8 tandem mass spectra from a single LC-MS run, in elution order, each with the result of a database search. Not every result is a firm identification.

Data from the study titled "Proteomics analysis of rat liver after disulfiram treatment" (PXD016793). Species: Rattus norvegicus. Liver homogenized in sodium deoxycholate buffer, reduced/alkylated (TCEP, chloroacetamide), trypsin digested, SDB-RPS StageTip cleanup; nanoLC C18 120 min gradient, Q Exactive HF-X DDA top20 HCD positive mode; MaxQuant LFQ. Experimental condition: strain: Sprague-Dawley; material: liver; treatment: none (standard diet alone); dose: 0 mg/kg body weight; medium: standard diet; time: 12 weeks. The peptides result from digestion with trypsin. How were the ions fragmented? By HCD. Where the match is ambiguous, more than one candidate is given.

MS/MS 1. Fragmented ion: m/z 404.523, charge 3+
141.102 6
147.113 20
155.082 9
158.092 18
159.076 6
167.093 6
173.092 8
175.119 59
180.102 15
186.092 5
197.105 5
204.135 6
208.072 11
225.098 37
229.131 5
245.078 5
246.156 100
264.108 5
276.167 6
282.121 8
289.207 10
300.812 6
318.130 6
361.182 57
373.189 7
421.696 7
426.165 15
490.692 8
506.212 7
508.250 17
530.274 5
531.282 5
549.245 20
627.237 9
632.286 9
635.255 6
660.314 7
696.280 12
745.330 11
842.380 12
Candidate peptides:
1. EAAPPGSADHMK selected as M+1 (50%)
Annotation: 147.113 [y1] | 173.092 [a2] | 421.696 [y8^2+] | 745.330 [y7] | 842.380 [y8]

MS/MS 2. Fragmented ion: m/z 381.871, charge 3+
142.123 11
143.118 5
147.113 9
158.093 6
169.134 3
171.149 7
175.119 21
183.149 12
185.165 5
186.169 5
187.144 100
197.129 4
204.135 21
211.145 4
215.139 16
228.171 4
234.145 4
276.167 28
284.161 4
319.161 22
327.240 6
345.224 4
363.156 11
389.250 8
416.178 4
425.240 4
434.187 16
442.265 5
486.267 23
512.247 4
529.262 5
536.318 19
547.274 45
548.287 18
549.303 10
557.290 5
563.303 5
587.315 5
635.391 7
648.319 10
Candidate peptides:
1. KVVDDTN[Ammonia-loss]ITR (75%)
Annotation: 158.093 [y1-NH3] | 175.119 [y1] | 211.145 [b2-NH3] | 228.171 [b2] | 276.167 [y2] | 327.240 [b3] | 389.250 [y3] | 425.240 [b4-NH3] | 442.265 [b4] | 486.267 [y4] | 557.290 [b5] | 587.315 [y5]

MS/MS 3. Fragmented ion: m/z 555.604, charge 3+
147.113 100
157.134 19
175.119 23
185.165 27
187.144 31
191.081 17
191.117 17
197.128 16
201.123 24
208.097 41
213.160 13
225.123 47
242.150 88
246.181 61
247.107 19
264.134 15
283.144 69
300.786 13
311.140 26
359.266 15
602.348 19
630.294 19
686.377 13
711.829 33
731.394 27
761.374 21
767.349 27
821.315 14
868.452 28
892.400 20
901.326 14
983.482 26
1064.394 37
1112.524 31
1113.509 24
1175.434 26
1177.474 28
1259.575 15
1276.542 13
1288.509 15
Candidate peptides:
1. LQYFEDHENEIVK selected as M+1 (99%)
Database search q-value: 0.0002 | Species: Rattus norvegicus
Annotation: 147.113 [y1] | 185.165 [internal IV-CO] | 213.160 [internal IV] | 225.123 [b2-NH3] | 242.150 [b2] | 246.181 [y2] | 283.144 [internal YF-CO] | 311.140 [internal YF] | 359.266 [y3] | 602.348 [y5] | 630.294 [y10^2+] | 711.829 [y11^2+] | 731.394 [y6] | 767.349 [y12-NH3^2+] | 868.452 [y7] | 983.482 [y8] | 1112.524 [y9] | 1259.575 [y10] | 1288.509 [b10-NH3]

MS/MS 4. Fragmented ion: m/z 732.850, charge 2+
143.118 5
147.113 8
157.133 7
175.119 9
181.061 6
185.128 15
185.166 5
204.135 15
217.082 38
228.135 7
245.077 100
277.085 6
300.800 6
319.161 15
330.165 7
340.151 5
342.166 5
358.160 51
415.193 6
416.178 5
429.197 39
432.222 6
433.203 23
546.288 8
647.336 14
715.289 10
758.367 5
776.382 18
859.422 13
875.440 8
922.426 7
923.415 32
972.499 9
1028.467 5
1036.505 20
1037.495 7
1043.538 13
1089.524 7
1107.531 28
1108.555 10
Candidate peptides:
1. DEIAIM[Oxidation]ETINN[Deamidated]GK (99%)
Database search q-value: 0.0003 | Species: Rattus norvegicus
Annotation: 147.113 [y1] | 157.133 [internal IA-CO] | 185.128 [internal IA] | 204.135 [y2] | 217.082 [a2] | 228.135 [internal IN] | 245.077 [b2] | 277.085 [internal M[Oxidation]E] | 319.161 [y3] | 330.165 [a3] | 340.151 [b3-H2O] | 358.160 [b3] | 415.193 [y4-H2O] | 416.178 [y4-NH3] | 429.197 [b4] | 433.203 [y4] | 546.288 [y5] | 647.336 [y6] | 758.367 [y7-H2O] | 776.382 [y7] | 923.415 [y8] | 972.499 [y9-CH4SO] | 1036.505 [y9] | 1043.538 [y10-CH4SO] | 1089.524 [y10-H2O] | 1107.531 [y10]

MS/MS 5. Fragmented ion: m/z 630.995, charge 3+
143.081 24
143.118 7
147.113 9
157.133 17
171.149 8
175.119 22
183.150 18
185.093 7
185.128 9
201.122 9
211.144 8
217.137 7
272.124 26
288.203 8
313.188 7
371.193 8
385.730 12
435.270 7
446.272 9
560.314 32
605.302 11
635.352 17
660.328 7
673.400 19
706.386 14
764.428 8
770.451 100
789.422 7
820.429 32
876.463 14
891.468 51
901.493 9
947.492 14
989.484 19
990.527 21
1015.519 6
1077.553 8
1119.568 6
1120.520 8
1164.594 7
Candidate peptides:
1. FKHENYGLMPLNGTLR selected as M+1 (90%)
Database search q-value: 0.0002 | Species: Rattus norvegicus
Annotation: 175.119 [y1] | 288.203 [y2] | 385.730 [y7^2+] | 446.272 [y4] | 560.314 [y5] | 673.400 [y6] | 770.451 [y7] | 901.493 [y8] | 989.484 [b8] | 1120.520 [b9]

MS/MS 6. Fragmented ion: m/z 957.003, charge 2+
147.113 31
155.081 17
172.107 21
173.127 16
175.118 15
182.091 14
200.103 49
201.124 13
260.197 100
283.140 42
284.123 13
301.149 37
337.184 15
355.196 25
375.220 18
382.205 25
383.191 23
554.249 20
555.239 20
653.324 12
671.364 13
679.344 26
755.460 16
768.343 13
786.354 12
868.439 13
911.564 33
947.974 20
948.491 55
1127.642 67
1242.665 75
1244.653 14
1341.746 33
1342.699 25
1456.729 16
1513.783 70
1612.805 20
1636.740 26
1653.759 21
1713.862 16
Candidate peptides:
1. QATVGDVN[Deamidated]TDRPGLLDLK (99%)
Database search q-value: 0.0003
Annotation: 147.113 [y1] | 155.081 [internal PG] | 172.107 [a2] | 173.127 [internal TV-CO] | 182.091 [b2-H2O] | 200.103 [b2] | 201.124 [internal TV] | 260.197 [y2] | 283.140 [b3-H2O] | 284.123 [b3-NH3] | 301.149 [b3] | 375.220 [y3] | 382.205 [b4-H2O] | 383.191 [b4-NH3] | 554.249 [b6-H2O] | 555.239 [b6-NH3] | 653.324 [b7-H2O] | 671.364 [y12^2+] | 755.460 [y7] | 768.343 [b8-H2O] | 786.354 [b8] | 911.564 [y8] | 948.491 [p-NH3^2+] | 1127.642 [y10] | 1242.665 [y11] | 1341.746 [y12] | 1513.783 [y14]

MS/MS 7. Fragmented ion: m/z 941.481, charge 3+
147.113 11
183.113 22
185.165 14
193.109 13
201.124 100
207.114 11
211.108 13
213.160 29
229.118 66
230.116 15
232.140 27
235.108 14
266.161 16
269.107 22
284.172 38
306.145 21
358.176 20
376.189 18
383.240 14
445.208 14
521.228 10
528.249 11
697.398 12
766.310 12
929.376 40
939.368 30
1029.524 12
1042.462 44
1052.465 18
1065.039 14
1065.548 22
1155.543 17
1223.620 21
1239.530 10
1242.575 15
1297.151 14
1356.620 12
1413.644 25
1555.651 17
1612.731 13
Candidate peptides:
1. EVFSTQADLSGITGDKDLM[Oxidation]VSQVVHK selected as M+2 (80%)
2. EVFSTQ[Deamidated]ADLSGITGDKDLM[Oxidation]VSQVVHK selected as M+1 (10%)
Annotation for the leading candidate: 147.113 [y1] | 201.124 [a2] | 211.108 [b2-H2O] | 229.118 [b2] | 266.161 [y2-H2O] | 284.172 [y2] | 358.176 [b3-H2O] | 376.189 [b3] | 383.240 [y3] | 445.208 [b4-H2O] | 697.398 [y6] | 1029.524 [y19^2+] | 1065.039 [y20^2+] | 1065.548 [y20^2+ iso1]

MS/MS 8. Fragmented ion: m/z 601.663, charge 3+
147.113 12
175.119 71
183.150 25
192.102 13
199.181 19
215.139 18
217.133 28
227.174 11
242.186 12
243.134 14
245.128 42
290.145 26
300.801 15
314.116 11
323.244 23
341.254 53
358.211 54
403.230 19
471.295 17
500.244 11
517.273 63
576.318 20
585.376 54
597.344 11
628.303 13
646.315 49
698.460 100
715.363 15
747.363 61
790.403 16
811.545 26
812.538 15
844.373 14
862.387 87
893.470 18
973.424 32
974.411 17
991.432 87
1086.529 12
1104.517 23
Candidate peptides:
1. KLVPFLLEDTENLDR selected as M+1 (99%)
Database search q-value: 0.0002 | Species: Rattus norvegicus
Annotation: 175.119 [y1] | 199.181 [internal LL-CO] | 215.139 [internal LE-CO] | 217.133 [internal PF-CO] | 227.174 [internal LL] | 242.186 [b2] | 243.134 [internal LE] | 245.128 [internal PF] | 290.145 [y2] | 323.244 [b3-H2O] | 341.254 [b3] | 358.211 [internal PFL] | 403.230 [y3] | 471.295 [internal PFLL] | 500.244 [y4-NH3] | 517.273 [y4] | 585.376 [b5] | 628.303 [y5-H2O] | 646.315 [y5] | 698.460 [b6] | 715.363 [internal PFLLED] | 747.363 [y6] | 811.545 [b7] | 844.373 [y7-H2O] | 862.387 [y7] | 973.424 [y8-H2O] | 974.411 [y8-NH3] | 991.432 [y8] | 1104.517 [y9]